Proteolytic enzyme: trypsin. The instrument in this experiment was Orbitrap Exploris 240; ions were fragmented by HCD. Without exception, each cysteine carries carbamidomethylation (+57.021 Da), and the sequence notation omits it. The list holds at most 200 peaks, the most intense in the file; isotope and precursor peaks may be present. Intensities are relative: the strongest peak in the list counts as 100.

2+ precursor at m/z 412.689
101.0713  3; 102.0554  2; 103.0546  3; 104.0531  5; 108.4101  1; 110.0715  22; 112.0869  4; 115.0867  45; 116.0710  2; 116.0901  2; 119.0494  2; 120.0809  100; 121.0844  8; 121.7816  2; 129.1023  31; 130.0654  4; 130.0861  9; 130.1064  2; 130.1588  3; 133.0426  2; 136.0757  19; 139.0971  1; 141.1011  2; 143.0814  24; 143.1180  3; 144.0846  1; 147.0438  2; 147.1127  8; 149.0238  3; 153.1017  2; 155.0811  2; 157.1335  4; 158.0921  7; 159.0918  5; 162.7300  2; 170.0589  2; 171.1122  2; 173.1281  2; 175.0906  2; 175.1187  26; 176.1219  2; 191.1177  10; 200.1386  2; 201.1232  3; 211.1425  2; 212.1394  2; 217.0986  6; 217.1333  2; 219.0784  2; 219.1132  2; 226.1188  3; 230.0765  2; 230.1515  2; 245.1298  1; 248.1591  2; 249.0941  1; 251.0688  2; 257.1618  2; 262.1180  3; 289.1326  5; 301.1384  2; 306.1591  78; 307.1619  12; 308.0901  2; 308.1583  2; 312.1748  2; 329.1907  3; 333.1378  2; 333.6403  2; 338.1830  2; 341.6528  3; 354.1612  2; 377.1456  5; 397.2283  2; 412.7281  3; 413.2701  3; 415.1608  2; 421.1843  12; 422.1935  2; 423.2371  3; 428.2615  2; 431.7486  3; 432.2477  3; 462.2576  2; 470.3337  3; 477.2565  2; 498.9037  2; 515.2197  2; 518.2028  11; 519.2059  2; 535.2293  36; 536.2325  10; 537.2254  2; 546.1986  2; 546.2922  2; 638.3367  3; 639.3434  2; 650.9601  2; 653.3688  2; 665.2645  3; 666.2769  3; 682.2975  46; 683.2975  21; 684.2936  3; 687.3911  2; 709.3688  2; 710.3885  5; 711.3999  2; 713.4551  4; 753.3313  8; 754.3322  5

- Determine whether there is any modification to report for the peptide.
  No, nothing to report.

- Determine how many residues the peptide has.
  The peptide is 7 residues long.

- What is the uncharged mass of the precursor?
  823.363 Da; that is (m/z − 1.00728) times 2.

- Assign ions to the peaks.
  175.1187 = y(1) +R, 306.1591 = y(2) +M, 421.1843 = y(3) +D, 535.2293 = y(4) +N, 682.2975 = y(5) +F, 341.6528 = y(5)²⁺, 753.3313 = y(6) +A, 143.0814 = b(2) +AA, 158.0921 = y(1)-NH3, 289.1326 = y(2)-NH3, 518.2028 = y(4)-NH3, 665.2645 = y(5)-NH3, 333.1378 = y(5)-NH3²⁺, 115.0867 = a(2), 191.1177 = AF-CO internal, 219.1132 = AF internal, 230.0765 = ND internal, 262.1180 = FN internal, 377.1456 = FND internal, 104.0531 = imm(M), 112.0869 = imm(R-NH3), 120.0809 = imm(F), 116.0901 = a(2)+i, 121.0844 = imm(F)+i, 144.0846 = b(2)+i, 176.1219 = y(1)+i, 307.1619 = y(2)+i, 519.2059 = y(4)-NH3+i, 536.2325 = y(4)+i, 683.2975 = y(5)+i, 754.3322 = y(6)+i

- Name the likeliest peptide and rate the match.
  AAFNDMR
Probability: 0.99

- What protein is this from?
  Structural maintenance of chromosomes protein 6 (SMC6, Q96SB8), residues 979 to 985.